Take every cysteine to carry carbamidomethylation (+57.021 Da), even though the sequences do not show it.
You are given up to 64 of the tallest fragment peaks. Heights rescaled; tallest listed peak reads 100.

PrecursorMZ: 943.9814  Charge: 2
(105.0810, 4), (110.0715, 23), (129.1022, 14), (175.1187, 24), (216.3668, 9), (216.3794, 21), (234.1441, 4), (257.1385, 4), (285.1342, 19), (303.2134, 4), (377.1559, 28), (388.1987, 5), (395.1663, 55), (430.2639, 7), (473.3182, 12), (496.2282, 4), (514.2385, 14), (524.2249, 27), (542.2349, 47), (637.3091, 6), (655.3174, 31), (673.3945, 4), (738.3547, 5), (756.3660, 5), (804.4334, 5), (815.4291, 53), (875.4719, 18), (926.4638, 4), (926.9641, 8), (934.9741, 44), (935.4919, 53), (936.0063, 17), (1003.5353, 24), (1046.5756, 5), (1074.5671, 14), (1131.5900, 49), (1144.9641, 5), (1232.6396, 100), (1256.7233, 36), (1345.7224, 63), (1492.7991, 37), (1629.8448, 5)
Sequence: EQHFITGAQAMAEAVKR, probability 99%
Precursor error: +0.7 ppm; Intensity explained: 79%; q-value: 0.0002; Order taken from the database: E1-Q2, A12-E13, A14-V15
Fragment annotation:
1232.6396 → y12
1345.7224 → y13
395.1663 → b3
815.4291 → y15++
1131.5900 → y11
542.2349 → b4
934.9741 → precursor-H2O++
1492.7991 → y14
655.3174 → b5
377.1559 → b3-H2O
524.2249 → b4-H2O
1003.5353 → y9
175.1187 → y1
110.0715 → immonium H
285.1342 → int HF
875.4719 → y8
514.2385 → a4
1074.5671 → y10
473.3182 → y4
637.3091 → b5-H2O
804.4334 → y7
1629.8448 → y15
738.3547 → b6-H2O
756.3660 → b6
303.2134 → y2
257.1385 → int HF-CO
673.3945 → y6

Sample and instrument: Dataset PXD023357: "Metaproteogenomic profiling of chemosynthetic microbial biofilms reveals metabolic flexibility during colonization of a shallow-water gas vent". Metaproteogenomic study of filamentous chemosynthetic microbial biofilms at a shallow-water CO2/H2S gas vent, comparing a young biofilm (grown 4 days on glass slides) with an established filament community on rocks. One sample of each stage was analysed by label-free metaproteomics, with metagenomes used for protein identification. Sample details: organism: microbial mat metagenome (Epsilon- and Gammaproteobacteria); material: filamentous microbial biofilm; setting: shallow-water marine gas vent, about 3 m depth; extract: total protein, Laemmli buffer and urea, in-gel trypsin digest; method: label-free nanoLC-MS/MS, C18, Q Exactive HF, data-dependent acquisition. Protein cleavage by trypsin.